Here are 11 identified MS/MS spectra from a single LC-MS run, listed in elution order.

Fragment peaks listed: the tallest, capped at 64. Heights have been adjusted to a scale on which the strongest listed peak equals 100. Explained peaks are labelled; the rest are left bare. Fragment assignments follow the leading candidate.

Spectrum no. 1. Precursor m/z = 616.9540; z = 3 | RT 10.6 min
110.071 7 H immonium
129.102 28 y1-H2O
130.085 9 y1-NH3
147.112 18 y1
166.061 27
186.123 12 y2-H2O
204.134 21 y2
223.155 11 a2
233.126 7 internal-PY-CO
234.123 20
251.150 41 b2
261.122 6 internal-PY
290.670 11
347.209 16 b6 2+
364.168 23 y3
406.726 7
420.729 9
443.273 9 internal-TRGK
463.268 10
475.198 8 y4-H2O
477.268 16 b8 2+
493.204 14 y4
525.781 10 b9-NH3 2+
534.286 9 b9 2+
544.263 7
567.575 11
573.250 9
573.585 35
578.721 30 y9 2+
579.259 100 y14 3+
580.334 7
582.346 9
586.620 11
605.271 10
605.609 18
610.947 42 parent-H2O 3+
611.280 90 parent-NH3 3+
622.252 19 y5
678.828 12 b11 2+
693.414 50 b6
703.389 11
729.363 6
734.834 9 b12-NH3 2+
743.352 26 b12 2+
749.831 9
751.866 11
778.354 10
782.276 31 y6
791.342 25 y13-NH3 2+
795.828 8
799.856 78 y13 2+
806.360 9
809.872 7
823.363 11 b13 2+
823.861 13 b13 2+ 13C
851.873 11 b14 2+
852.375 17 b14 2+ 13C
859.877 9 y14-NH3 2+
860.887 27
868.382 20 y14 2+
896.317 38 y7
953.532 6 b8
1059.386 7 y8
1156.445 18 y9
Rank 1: IHTRGKPYNC(cam)EEC(cam)GK
Match confidence: very high
Backbone bonds with an ion: 11 of 14; Order not fixed by the main ion series: T3-K6

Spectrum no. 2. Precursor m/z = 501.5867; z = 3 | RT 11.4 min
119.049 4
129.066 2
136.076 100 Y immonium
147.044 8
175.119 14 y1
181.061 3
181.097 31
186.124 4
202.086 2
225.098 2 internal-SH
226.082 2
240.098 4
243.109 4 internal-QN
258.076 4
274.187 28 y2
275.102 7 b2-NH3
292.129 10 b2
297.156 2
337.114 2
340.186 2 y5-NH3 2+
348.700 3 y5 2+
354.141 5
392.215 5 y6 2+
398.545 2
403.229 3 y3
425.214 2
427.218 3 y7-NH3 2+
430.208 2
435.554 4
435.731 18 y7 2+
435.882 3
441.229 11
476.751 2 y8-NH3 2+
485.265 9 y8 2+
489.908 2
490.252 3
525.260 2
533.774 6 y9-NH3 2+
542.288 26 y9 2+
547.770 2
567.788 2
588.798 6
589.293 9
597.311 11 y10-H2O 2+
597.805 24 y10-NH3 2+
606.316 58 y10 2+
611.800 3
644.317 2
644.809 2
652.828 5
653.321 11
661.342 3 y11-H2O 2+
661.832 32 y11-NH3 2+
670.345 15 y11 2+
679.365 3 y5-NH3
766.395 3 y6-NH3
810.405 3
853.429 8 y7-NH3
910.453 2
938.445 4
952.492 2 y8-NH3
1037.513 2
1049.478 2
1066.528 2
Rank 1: YQQNVSSHREVR
Match confidence: very high
Backbone bonds with an ion: 10 of 11; Order not fixed by the main ion series: H8-R9

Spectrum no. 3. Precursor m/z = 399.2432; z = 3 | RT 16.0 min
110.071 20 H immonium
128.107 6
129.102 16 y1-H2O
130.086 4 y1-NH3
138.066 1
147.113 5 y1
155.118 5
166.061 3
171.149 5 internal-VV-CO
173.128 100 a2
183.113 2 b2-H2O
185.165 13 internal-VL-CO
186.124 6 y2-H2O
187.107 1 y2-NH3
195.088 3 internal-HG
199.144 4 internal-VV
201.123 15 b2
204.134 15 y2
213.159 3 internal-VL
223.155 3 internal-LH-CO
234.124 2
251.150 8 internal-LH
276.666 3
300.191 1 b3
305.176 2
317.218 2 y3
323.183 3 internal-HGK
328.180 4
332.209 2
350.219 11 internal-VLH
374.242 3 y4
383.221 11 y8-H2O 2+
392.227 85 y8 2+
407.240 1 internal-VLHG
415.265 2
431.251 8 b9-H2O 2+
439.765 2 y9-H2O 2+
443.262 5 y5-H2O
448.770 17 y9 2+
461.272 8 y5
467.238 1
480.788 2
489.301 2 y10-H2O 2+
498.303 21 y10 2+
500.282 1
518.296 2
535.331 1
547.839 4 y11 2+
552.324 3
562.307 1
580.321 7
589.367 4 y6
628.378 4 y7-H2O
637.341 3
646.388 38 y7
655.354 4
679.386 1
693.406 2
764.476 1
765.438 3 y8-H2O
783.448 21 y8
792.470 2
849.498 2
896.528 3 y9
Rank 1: TVVLHGKSGIGK
Match confidence: very high
Backbone bonds with an ion: 11 of 11; Order not fixed by the main ion series: none

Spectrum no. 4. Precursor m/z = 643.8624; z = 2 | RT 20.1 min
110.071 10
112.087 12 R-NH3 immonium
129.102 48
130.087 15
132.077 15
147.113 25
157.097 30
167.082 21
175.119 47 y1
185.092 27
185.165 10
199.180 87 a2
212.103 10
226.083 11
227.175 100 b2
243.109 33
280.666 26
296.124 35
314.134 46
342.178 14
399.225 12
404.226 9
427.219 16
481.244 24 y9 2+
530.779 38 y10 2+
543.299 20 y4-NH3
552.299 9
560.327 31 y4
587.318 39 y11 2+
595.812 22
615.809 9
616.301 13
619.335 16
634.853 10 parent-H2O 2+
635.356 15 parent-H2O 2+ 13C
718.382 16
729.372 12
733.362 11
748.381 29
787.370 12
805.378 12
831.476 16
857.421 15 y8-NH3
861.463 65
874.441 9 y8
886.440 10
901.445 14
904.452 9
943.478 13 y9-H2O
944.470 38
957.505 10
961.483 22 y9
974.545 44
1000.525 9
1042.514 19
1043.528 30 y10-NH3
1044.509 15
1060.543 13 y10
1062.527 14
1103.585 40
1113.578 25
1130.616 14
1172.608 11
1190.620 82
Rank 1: ILVSGAADQTRR
Match confidence: very high
Backbone bonds with an ion: 6 of 11; Order not fixed by the main ion series: G5-D8, Q9-R11

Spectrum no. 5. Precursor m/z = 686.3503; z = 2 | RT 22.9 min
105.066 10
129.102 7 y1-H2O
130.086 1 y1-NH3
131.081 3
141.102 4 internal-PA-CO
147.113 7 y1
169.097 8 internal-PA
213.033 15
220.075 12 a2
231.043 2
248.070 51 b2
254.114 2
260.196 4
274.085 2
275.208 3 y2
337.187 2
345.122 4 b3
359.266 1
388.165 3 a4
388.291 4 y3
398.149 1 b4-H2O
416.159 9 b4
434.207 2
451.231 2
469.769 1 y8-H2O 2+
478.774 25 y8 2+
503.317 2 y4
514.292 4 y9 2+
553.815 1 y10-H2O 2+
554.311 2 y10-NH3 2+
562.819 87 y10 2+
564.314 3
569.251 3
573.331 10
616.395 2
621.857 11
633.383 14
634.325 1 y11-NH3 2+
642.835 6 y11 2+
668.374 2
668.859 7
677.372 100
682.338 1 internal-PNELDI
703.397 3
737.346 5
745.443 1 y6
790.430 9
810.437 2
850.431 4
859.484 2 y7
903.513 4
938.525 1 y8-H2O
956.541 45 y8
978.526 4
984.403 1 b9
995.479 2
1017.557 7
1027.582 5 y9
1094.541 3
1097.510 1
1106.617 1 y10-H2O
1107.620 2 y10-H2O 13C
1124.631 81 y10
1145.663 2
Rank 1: SC(cam)PAPNELDIKK
Match confidence: very high
Backbone bonds with an ion: 10 of 11; Order not fixed by the main ion series: E7-L8

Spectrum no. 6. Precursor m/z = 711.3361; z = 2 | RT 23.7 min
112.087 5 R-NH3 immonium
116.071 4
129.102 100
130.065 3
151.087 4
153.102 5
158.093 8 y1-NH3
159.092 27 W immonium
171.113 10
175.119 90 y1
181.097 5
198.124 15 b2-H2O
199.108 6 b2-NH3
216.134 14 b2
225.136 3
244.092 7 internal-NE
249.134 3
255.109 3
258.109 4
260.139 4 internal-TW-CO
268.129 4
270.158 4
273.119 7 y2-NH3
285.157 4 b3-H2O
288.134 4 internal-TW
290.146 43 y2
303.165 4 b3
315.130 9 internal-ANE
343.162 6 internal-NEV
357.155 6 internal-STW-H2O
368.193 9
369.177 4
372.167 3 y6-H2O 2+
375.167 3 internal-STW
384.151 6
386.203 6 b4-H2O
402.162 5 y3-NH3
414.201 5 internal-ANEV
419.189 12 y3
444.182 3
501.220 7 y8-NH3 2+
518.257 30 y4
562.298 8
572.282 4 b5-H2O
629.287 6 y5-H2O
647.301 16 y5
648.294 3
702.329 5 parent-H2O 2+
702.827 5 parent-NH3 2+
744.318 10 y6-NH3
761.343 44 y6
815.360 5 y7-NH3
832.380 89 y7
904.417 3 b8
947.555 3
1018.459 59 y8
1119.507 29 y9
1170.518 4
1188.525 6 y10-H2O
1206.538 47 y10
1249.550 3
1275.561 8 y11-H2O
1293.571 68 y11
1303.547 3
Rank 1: KSSTWANEVEDR
Match confidence: very high
Backbone bonds with an ion: 11 of 11; Order not fixed by the main ion series: none

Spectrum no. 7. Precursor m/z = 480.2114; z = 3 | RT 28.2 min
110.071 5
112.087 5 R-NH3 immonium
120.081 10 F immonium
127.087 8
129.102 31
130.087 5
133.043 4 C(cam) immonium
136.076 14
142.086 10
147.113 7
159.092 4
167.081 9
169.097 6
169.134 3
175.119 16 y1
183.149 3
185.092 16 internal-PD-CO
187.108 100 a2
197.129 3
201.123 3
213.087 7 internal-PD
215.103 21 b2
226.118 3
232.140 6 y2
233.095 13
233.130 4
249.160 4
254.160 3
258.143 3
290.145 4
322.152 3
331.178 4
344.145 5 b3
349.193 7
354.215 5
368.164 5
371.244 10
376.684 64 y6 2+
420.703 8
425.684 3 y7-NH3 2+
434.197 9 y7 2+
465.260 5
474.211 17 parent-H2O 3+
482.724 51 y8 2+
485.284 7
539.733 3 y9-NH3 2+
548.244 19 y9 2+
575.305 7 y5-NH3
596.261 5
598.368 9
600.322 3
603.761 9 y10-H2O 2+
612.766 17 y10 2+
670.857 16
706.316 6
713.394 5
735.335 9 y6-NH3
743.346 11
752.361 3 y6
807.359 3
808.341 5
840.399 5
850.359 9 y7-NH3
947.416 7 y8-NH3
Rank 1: DVEMPDC(cam)GFRGR
Match confidence: very high
Backbone bonds with an ion: 7 of 11; Order not fixed by the main ion series: D1-V2, C7-R10

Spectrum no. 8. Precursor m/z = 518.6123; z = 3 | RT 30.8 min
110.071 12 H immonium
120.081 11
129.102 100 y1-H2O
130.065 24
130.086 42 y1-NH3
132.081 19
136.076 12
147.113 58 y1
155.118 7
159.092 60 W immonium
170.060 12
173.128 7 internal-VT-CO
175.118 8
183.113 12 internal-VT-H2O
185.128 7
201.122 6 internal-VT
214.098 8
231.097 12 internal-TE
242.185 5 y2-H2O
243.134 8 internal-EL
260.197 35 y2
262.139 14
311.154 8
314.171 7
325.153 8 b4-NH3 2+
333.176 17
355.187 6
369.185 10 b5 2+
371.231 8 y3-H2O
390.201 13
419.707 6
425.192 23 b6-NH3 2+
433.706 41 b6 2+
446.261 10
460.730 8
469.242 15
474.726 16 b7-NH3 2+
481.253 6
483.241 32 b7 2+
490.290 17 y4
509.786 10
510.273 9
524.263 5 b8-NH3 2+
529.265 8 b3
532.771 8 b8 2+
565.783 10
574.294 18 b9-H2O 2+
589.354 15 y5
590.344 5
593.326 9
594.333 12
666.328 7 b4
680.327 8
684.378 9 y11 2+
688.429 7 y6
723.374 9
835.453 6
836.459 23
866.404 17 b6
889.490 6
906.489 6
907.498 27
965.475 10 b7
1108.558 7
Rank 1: WWRHAEVVTELK
Match confidence: very high
Backbone bonds with an ion: 9 of 11; Order not fixed by the main ion series: W2-R3, T9-E10

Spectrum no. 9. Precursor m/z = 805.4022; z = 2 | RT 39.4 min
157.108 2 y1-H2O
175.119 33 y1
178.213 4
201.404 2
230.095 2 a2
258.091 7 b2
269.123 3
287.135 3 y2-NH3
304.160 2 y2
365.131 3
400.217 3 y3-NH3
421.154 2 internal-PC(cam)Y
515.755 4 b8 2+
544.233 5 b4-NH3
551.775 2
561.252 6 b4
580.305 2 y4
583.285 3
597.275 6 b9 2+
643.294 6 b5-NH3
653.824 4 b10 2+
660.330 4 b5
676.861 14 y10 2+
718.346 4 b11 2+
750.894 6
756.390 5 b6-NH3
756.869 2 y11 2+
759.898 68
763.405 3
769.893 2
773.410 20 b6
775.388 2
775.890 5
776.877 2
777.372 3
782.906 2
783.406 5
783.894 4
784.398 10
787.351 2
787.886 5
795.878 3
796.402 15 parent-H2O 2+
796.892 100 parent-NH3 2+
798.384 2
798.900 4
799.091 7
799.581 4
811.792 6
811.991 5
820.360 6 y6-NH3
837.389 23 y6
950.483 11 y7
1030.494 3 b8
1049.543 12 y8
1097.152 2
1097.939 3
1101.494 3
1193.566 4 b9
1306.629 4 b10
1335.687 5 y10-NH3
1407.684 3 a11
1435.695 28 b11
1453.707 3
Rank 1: PC(cam)FRVLPC(cam)YLER
Match confidence: very high
Backbone bonds with an ion: 9 of 11; Order not fixed by the main ion series: F3-R4, P7-C8

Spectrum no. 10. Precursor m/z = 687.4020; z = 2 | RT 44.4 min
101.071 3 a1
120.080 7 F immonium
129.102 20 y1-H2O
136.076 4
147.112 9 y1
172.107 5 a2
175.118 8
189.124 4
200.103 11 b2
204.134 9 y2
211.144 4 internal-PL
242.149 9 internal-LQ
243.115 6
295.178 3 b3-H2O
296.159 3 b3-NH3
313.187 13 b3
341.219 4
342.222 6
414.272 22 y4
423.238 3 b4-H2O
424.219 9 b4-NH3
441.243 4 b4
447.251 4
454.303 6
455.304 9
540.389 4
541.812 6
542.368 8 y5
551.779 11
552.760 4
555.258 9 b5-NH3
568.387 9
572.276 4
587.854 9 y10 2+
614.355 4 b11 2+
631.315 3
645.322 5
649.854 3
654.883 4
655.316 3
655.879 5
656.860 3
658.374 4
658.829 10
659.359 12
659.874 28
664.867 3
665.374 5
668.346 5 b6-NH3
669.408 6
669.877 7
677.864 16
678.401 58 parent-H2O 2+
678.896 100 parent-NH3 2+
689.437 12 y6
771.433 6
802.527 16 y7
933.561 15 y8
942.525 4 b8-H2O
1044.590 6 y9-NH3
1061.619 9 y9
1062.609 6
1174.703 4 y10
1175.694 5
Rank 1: QALQMLFKPLGK
Match confidence: very high
Backbone bonds with an ion: 9 of 11; Order not fixed by the main ion series: Q1-A2, P9-L10

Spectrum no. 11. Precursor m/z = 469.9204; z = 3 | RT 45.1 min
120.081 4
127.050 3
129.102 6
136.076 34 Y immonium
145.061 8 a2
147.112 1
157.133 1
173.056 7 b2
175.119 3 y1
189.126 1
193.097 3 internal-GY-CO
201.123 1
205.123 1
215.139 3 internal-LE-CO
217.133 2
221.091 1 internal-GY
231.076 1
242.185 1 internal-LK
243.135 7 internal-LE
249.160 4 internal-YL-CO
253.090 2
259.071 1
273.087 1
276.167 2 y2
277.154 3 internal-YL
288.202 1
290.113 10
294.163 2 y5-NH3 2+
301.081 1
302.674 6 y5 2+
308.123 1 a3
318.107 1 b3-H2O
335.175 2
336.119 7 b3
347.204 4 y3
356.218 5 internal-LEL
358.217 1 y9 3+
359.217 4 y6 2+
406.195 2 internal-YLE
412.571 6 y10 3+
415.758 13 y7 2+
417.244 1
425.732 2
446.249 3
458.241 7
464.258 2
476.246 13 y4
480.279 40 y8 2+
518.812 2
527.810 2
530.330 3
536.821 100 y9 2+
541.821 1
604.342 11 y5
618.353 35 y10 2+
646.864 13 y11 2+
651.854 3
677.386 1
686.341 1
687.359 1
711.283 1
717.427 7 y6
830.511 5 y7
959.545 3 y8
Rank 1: DGYLELLKEATR
Match confidence: very high
Backbone bonds with an ion: 11 of 11; Order not fixed by the main ion series: none

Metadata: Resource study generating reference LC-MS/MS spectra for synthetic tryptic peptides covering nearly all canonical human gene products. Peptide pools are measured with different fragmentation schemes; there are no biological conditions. Fragmentation mode: HCD. No biological sample was used; the peptides were synthesised.